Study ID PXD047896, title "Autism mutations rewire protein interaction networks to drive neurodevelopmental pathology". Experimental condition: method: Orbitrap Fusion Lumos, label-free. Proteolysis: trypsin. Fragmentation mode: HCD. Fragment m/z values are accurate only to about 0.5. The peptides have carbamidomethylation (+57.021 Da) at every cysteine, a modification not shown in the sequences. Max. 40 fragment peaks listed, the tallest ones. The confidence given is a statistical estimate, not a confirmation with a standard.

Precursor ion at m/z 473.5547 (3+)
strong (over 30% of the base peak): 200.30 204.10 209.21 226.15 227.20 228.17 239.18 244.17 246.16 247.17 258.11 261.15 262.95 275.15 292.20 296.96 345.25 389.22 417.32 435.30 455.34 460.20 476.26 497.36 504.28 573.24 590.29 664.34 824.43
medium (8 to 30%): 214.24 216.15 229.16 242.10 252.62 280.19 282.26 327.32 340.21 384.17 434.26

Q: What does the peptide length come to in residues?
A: It has 12 residues.

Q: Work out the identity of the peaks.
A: 261.15: y2 +NK, 389.22: y3 +Q, 476.26: y4 +S, 590.29: y5 +N, 824.43: y7 +SF, 239.18: b2 +HT, 435.30: b4 +PV

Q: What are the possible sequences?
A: HTPVCSFNSQNK
Est. probability: 0.99
Alternatives: none

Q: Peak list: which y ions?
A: y2, y3, y4, y5 and y7.

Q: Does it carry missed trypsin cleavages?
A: Zero.

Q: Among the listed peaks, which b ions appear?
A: b2 and b4.